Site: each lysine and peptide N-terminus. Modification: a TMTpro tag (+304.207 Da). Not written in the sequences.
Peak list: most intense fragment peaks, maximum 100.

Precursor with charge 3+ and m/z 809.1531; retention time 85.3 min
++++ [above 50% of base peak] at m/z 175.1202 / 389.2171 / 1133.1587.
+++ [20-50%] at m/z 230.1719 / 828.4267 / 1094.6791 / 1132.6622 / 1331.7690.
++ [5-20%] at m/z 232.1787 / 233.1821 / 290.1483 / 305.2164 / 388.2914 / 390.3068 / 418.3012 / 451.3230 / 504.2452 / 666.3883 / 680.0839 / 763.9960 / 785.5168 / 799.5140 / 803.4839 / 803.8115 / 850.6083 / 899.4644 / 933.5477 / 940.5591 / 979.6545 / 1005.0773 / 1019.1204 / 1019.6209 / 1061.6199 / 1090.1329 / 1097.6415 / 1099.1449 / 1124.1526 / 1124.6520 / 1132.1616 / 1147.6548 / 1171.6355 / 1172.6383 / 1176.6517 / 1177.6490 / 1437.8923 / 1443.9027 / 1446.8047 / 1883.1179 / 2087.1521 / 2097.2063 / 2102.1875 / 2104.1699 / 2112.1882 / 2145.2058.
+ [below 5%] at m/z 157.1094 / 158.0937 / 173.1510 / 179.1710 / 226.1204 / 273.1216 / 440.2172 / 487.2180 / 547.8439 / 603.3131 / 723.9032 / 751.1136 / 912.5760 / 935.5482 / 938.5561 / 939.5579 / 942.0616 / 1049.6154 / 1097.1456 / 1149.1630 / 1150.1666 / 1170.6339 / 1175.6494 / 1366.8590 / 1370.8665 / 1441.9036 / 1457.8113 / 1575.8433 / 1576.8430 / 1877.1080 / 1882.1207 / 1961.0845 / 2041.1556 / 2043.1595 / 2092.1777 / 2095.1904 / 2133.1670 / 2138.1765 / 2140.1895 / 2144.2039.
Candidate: LKEDKAPQVDVDR [confident, 99%]
Modified residues: only the fixed ones; Chemical formula: C88[13C]21H184N22[15N]6O32; Theoretical neutral mass: 2424.4158 Da; Precursor mass error: +8.9 ppm; Matched intensity: 48%; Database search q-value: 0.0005; Observed mass: 2424.437 Da; Order taken from the database: P7-Q8
Fragment ions:
157.1094 → y1-H2O+
158.0937 → y1-NH3+
175.1202 → y1+
226.1204 → int. PQ
273.1216 → y2-NH3+
290.1483 → y2+
305.2164 → tag ion
389.2171 → y3+
390.3068 → a1+
418.3012 → b1+
440.2172 → int. PQVD
487.2180 → y4-NH3+
504.2452 → y4+
547.8439 → b4++
603.3131 → y5+
666.3883 → y9++
723.9032 → y10++
763.9960 → b5++
799.5140 → b6++
803.4839 → precursor-NH3+++
803.8115 → precursor-NH3+++ iso1
828.4267 → y7+
850.6083 → b2+
899.4644 → y8+
979.6545 → b3+
1019.1204 → b10++
1019.6209 → b10++ iso1
1094.6791 → b4+
1331.7690 → y9+
1446.8047 → y10+
1575.8433 → y11+
1576.8430 → y11+ iso1

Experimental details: Organism(s): Mus musculus. Conditions of this sample: run type: fraction series; material: hippocampus; fraction: 6. Digestion of the proteins employed trypsin. MS2 spectra: HCD, acquired on Orbitrap Exploris 480.